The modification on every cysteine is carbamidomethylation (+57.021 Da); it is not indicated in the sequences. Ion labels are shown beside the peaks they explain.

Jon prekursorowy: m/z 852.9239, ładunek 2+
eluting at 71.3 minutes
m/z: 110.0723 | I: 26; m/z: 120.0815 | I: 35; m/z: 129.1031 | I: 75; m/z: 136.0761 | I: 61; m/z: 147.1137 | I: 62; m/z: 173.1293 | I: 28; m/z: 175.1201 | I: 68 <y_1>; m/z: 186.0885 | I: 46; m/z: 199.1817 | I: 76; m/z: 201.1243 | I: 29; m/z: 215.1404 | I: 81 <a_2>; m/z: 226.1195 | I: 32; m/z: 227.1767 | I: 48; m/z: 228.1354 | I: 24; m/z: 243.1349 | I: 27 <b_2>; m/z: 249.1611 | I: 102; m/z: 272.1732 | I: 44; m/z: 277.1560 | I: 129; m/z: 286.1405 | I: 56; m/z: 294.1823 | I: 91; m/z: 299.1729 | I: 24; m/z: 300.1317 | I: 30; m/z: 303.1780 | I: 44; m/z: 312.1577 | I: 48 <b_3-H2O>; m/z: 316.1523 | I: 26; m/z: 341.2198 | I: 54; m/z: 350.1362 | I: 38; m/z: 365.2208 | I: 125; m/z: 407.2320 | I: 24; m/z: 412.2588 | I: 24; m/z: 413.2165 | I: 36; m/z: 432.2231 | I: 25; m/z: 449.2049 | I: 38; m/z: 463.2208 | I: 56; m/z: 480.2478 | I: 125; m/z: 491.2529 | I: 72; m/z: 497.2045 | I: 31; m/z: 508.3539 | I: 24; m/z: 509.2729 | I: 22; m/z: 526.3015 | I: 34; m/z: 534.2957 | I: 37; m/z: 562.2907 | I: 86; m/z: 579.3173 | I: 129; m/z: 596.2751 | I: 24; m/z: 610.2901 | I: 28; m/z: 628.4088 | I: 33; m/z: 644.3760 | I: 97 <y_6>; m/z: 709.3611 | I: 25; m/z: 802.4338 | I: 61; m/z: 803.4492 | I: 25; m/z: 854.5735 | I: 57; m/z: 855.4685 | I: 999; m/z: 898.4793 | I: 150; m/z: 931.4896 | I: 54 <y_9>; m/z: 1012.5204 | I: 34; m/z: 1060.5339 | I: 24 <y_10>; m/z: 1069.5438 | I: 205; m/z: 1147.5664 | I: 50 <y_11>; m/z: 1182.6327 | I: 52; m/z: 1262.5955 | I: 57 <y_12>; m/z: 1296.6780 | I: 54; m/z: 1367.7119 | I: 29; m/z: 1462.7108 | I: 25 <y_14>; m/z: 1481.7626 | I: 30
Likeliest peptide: EISLDSEEGTPSTAIR (prob. 90%)
Modifications: none | Matched intensity: 12% | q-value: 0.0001 | Measured neutral mass: 1703.833 Da

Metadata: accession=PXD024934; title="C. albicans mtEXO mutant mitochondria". Organism(s): Candida albicans. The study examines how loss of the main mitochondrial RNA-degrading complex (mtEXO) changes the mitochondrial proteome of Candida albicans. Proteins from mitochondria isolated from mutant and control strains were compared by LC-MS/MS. The sample: material: isolated mitochondria; extract: FASP trypsin digest. Digested with trypsin. The fragmentation method was HCD, and the measurements were made on LTQ Orbitrap Elite.